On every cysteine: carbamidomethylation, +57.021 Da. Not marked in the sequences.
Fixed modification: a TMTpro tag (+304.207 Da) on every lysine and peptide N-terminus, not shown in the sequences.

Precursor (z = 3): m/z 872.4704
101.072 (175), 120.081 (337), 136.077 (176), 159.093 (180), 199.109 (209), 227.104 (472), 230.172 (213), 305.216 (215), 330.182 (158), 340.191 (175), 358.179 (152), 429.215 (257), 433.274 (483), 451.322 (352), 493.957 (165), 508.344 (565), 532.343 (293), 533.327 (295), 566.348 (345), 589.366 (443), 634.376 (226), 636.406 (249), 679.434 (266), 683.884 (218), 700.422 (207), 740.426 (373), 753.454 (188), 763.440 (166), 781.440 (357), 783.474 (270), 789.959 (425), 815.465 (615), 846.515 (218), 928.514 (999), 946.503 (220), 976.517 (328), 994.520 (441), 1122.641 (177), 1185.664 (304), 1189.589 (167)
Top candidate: QVGPEMGGEQLGTVPMPILMAR
Reliability: very likely
Formula: C107[13C]7H192N28[15N]2O33S3
Theoretical neutral mass: 2614.3606 Da
Error: +11.0 ppm
Intensity explained: 36%
Cleavages seen: 9 of 21
Protein: Mitoguardin 2 (Miga2, Q8BK03)
Location: 74-95
Order not fixed by the main ion series: P4-E5, G7-E9, Q10-L11, G12-V14, P15-M16, P17-R22
What each peak is: 700.422 (y6); 928.514 (y8 +PM); 1185.664 (y11 +GTV); 433.274 (b1 +Q); 532.343 (b2 +V); 589.366 (b3 +G); 815.465 (b5 +PE); 946.503 (b6 +M); 1189.589 (b9 +GGE); 429.215 (TVPM internal); 101.072 (immonium Q); 305.216 (whole tag)

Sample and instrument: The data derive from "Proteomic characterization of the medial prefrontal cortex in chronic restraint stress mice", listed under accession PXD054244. Organism(s): Mus musculus. The digest was prepared with trypsin. Mass spectrometer used: Orbitrap Fusion Lumos.